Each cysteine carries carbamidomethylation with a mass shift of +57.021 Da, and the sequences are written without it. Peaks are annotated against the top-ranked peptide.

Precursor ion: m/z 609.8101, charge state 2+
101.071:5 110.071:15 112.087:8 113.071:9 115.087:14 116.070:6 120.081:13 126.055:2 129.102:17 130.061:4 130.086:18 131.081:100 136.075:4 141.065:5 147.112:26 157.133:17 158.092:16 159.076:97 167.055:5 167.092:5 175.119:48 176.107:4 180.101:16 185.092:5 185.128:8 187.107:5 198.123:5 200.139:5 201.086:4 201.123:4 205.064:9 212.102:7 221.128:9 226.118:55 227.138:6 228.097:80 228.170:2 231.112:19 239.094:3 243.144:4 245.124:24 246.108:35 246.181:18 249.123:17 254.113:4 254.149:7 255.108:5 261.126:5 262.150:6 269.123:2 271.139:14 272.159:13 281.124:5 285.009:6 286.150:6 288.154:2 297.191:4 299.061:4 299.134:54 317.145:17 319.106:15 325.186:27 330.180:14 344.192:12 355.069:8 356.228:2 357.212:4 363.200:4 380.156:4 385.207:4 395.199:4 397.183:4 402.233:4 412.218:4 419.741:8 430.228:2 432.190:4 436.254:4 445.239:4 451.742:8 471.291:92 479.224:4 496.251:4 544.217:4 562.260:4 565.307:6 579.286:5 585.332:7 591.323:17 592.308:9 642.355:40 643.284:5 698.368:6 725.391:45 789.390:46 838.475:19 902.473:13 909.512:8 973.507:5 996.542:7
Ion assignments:
immonium Q: 101.071
y1-H2O: 129.102
y1-NH3: 130.086
a2: 131.081
b2-H2O: 141.065
y1: 147.112
int. AI-CO: 157.133
b2: 159.076
int. AI: 185.128
int. PQ-CO: 198.123
int. M[Oxidation]G: 205.064
int. NP: 212.102
int. PQ: 226.118
b3-H2O: 228.097
y2-H2O: 228.170
b3: 246.108
y2: 246.181
int. SAI-H2O: 254.149
int. IM[Oxidation]: 261.126
int. GNP: 269.123
int. SAI: 272.159
b4-H2O: 299.134
b4: 317.145
int. M[Oxidation]GN: 319.106
int. PQV: 325.186
y3-H2O: 356.228
y3-NH3: 357.212
y7-CH4SO++: 363.200
y7++: 395.199
int. GNPQ: 397.183
a5: 402.233
b5-H2O: 412.218
y8-CH4SO++: 419.741
b5: 430.228
int. IM[Oxidation]GN: 432.190
y8++: 451.742
y4: 471.291
y5: 585.332
y6: 642.355
y7-CH4SO: 725.391
y7: 789.390
y8-CH4SO: 838.475
y8: 902.473
y9-CH4SO: 909.512
y9: 973.507
y10-CH4SO: 996.542
Candidate sequences:
1. SASAIM[Oxidation]GNPQVK: 99%
Mods: oxidation on M6; Theoretical neutral mass: 1217.6074 Da; Mass error: -1.5 ppm; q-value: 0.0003

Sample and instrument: organism=Rattus norvegicus. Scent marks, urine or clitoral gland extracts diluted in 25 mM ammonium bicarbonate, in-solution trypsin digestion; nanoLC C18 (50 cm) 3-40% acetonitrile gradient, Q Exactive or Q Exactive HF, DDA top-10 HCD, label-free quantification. Sample details: method: nanoLC-MS/MS, data-dependent acquisition, label-free. Peptides were generated by digestion with trypsin.